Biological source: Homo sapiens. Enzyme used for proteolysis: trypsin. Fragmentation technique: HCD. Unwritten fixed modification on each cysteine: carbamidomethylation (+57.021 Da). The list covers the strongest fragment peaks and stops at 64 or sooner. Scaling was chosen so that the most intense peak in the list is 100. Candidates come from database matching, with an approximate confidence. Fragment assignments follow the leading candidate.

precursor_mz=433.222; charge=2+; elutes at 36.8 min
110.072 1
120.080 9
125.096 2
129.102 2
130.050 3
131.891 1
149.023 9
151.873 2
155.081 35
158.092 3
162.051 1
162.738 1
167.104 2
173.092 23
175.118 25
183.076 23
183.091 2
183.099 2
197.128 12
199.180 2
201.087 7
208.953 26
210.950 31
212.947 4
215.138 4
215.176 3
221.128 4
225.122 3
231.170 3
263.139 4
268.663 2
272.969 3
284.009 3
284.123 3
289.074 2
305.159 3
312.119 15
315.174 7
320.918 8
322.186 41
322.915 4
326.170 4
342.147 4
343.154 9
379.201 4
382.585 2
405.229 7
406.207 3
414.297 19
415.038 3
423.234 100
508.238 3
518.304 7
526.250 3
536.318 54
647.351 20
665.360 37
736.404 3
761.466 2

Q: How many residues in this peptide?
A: Residue count: 7.

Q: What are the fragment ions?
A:
- y1, 175.118
- y2, 322.186
- y3, 423.234
- y4, 536.318
- y4^2, 268.663
- y5, 665.360
- y6, 736.404
- b2, 201.087
- y1-NH3, 158.092
- y2-NH3, 305.159
- y3-NH3, 406.207
- y4-H2O, 518.304
- y5-H2O, 647.351
- b2-H2O, 183.076
- b3-H2O, 312.119
- b5-H2O, 526.250
- a2, 173.092
- int(LT-H2O), 197.128
- int(LT), 215.138
- F immonium, 120.080

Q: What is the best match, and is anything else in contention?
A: EAELTFR
Assignment confidence: almost certain

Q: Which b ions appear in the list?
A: b2.

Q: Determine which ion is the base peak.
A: m/z 423.234 represents y3, namely the last 3 residues (TFR), charge 1+.

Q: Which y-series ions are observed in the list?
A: y1, y2, y3, y4, y5 and y6.